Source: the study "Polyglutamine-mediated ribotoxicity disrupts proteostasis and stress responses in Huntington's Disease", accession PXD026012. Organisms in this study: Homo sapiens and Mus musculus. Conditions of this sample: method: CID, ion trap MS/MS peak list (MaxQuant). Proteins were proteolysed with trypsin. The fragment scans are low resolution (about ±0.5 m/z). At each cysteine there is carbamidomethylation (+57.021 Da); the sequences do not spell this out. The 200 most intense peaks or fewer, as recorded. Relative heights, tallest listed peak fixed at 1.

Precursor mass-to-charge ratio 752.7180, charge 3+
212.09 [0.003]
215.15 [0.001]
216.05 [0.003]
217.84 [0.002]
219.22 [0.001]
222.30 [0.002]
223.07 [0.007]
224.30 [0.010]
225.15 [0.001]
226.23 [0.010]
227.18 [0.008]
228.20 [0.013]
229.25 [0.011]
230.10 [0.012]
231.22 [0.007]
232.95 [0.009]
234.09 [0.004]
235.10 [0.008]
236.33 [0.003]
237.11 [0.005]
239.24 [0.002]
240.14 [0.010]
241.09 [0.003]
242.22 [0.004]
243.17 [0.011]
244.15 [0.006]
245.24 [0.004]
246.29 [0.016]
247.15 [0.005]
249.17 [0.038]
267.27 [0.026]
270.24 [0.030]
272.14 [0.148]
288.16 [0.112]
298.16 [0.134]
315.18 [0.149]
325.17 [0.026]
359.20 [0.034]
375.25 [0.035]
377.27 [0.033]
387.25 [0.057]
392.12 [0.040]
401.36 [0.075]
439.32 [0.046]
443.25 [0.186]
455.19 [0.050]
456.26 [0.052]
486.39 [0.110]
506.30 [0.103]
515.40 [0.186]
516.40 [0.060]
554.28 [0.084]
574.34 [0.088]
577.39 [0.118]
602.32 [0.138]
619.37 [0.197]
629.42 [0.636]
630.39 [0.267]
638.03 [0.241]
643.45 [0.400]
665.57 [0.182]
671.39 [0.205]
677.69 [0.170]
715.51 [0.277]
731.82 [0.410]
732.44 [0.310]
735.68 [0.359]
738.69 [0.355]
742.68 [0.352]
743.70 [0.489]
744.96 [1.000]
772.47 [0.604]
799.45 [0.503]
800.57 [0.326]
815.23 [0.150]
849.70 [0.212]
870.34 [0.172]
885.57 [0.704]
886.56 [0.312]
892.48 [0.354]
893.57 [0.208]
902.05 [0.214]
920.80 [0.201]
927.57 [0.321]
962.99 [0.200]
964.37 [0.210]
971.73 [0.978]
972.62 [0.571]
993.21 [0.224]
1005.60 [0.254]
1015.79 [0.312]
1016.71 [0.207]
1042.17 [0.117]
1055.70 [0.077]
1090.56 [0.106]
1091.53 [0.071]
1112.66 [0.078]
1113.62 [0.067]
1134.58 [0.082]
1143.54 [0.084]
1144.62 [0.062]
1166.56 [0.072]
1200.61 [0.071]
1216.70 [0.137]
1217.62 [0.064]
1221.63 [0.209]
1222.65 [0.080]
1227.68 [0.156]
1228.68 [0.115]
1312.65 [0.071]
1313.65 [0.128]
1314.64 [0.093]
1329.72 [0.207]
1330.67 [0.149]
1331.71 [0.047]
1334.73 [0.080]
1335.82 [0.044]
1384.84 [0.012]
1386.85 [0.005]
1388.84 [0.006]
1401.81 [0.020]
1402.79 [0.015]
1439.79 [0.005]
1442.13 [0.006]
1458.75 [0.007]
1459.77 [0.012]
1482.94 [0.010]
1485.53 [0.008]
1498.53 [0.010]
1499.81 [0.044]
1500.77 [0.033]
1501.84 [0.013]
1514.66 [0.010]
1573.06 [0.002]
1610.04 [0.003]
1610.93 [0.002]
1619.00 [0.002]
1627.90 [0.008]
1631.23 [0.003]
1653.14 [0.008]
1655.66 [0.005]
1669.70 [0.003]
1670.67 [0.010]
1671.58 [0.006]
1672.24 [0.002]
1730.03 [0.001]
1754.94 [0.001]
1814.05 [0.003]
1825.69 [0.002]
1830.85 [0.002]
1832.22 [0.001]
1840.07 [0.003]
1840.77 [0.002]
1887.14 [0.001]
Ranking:
1) WKPPMIDNPSYQGIWK(carb)PR - 0.90
Elemental formula: C105H154N28O26S
Calculated mass: 2255.1310 Da
Precursor error: +0.5 ppm
Explained intensity: 29%
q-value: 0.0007
Protein match: Calnexin (CANX, P27824)
Position in protein: 383-400
Order taken from the database: W1-K2, P3-I6, D7-N8, P9-S10, P17-R18
Assigned peaks: y2 (272.14), b2-NH3 (298.16), b2 (315.18), b6(2+) (377.27), y3 (443.25), y4 (629.42), y4 iso1 (630.39), y10(2+) (638.03), b11(2+) (665.57), y5 (742.68), y6 (799.45), y6 iso1 (800.57), y7 (927.57), y16(2+) (971.73), b16(2+) (993.21), y8 (1090.56), y8 iso1 (1091.53), b10 (1166.56), b11-NH3 (1312.65), b11 (1329.72), b11 iso1 (1330.67)